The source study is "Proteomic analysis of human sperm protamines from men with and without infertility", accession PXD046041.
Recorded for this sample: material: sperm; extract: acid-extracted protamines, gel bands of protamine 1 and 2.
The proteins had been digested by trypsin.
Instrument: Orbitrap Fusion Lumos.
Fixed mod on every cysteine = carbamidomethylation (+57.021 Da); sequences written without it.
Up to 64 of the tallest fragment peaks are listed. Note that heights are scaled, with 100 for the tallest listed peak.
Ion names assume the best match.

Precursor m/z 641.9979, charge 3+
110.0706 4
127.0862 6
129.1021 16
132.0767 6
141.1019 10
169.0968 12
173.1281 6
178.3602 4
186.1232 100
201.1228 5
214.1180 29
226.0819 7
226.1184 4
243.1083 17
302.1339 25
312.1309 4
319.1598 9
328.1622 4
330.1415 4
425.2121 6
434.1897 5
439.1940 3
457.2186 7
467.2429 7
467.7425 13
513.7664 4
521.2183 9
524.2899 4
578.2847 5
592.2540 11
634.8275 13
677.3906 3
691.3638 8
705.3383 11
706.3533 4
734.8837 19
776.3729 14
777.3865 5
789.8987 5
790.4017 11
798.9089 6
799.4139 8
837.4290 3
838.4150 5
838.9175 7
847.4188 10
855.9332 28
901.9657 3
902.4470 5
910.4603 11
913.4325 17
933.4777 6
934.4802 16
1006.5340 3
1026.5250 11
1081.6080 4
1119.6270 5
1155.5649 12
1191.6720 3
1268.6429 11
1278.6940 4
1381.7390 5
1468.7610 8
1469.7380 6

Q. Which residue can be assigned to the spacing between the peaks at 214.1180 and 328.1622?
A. They sit 114.0442 apart, and that matches asparagine (N) (residue mass 114.0429).

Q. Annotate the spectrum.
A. 186.12 -> a2, 214.12 -> b2, 855.93 -> y16++, 302.13 -> y3-NH3, 734.88 -> y14++, 243.11 -> internal NQ, 913.43 -> y9, 776.37 -> y8, 634.83 -> y12++, 1155.56 -> y11, 1268.64 -> y12, 790.40 -> y15-NH3++, 592.25 -> y6, 705.34 -> y7, 1026.53 -> y10, 847.42 -> y16-NH3++, 521.22 -> y5, 319.16 -> y3, 691.36 -> y13++, 799.41 -> y15++ isotope, 1468.76 -> y14, 457.22 -> y9++, 173.13 -> internal SL-CO, 798.91 -> y15++, 789.90 -> y15-H2O++, 578.28 -> y11++, 201.12 -> internal SL, 1381.74 -> y13, 434.19 -> y4, 312.13 -> internal NQS-H2O, 513.77 -> y10++, 328.16 -> b3, 330.14 -> internal NQS, 110.07 -> imm(H), 439.19 -> b4-NH3

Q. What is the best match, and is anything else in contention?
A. NVNQSLLELHALASDKGD, probability 0.99

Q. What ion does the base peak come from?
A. At m/z 186.1232 the ion is a2, which denotes the first 2 residues (NV), charge 1+, minus CO.

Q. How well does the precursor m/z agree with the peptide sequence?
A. +1.1 ppm, based on a calculated m/z of 641.9972.